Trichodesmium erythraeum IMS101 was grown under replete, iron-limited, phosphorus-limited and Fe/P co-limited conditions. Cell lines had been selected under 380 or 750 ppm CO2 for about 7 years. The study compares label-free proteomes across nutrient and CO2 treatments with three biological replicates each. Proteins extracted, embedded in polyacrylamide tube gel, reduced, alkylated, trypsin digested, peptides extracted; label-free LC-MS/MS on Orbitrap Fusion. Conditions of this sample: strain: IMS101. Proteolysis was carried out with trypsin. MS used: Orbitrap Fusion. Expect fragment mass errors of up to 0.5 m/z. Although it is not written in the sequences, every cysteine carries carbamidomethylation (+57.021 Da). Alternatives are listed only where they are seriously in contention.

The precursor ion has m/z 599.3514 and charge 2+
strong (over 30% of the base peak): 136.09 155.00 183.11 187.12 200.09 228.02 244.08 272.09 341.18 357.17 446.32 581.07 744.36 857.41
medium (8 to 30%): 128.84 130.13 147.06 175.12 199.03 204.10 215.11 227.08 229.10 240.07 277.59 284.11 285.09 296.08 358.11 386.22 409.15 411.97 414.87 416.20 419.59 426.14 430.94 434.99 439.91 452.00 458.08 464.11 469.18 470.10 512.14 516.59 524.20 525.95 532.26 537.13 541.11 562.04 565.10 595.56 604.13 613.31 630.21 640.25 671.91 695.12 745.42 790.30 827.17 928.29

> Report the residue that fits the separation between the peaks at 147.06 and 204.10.
gap=57.04; residue=glycine (G); residue mass=57.02

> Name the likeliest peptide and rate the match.
INLIGGVNNVGK
Reliability: 98%

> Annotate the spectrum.
147.06 y1 | 204.10 y2 | 630.21 y6 | 744.36 y8 | 857.41 y9 | 228.02 b2 | 341.18 b3 | 187.12 y2-17 | 613.31 y6-17 | 200.09 a2 | 745.42 y8 isotope

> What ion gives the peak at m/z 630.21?
That peak, m/z 630.21, is y6: the last 6 residues (VNNVGK), charge 1+.

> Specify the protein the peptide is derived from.
ATPase-like protein (Tery_4266, Q10WW1), residues 24 to 35.